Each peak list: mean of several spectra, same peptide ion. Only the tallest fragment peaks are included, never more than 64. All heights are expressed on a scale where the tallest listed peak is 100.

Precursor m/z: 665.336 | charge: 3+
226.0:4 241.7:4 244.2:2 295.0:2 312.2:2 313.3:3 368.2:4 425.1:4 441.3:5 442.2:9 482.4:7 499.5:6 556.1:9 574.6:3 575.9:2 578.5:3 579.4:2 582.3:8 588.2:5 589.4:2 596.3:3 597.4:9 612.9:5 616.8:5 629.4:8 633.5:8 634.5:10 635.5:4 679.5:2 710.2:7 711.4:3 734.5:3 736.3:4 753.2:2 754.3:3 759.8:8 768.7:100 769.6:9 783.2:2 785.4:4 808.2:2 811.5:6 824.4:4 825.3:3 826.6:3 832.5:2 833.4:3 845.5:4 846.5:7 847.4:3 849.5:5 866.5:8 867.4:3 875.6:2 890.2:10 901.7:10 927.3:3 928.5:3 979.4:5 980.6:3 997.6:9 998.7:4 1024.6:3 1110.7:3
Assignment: QSNEPNTLLGETIDGLHR, probability 0.99
Chemical formula: C83H136N26O31; Calculated mass: 1992.9865 Da; Explained intensity: 48%; Cleavages seen: 6 of 17; Order taken from the database: Q1-S2, N3-E4, P5-L8, L9-E11, T12-I13, G15-R18
Ion assignments: 482.4 y4 | 597.4 y5 | 811.5 y7 | 1110.7 y10 | 556.1 y10^2 | 768.7 y14^2 | 890.2 y16^2 | 441.3 b4-H2O | 442.2 b4-NH3 | 866.5 b8-H2O | 901.7 b17-H2O^2 | 997.6 y9 or b9 | 867.4 b8-H2O+i

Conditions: Sample source (organism): Schizosaccharomyces pombe. Fragmentation type: CID. The fragment scans are low resolution (about ±0.5 m/z).